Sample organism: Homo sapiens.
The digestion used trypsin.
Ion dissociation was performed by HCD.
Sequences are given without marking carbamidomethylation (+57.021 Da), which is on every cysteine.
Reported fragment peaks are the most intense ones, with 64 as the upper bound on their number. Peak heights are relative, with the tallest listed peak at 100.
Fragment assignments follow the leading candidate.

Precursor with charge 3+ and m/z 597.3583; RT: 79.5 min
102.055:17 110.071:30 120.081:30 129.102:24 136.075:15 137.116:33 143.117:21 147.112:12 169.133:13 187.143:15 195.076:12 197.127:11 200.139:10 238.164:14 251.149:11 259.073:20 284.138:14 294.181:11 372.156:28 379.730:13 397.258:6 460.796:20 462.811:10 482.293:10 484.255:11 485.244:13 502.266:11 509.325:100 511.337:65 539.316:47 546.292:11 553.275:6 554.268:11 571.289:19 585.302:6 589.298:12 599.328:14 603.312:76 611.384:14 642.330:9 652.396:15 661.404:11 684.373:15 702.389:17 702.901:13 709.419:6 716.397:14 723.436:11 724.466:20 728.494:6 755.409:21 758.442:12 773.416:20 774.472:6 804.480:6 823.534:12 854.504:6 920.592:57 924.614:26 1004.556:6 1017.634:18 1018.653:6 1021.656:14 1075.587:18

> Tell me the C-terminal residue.
It is lysine (K).

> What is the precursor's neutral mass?
1789.053 Da, calculated as (m/z − 1.00728) × 3.

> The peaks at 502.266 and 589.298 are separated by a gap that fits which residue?
Observed difference: 87.032. Matching residue: serine (S). Residue mass: 87.032.

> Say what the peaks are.
y1: 147.11
y3: 397.26
y5: 611.38
y6: 724.47
y7: 823.53
y8: 920.59
y8^2: 460.80
y9: 1017.63
y9^2: 509.33
b4: 502.27
b5: 589.30
b6: 702.39
b7: 773.42
y1-H2O: 129.10
b2-NH3: 259.07
b3-NH3: 372.16
b4-H2O: 484.26
b4-NH3: 485.24
b5-H2O: 571.29
b6-H2O: 684.37
b7-CH4SO: 709.42
b7-H2O: 755.41
int. PV-CO: 169.13
int. PV: 197.13
int. LH: 251.15
int. PPV: 294.18
imm(H): 110.07

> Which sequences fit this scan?
QM(ox)LISLAPPVLTLHLK
Confidence in the match: confident, 99%
Alternatives: none found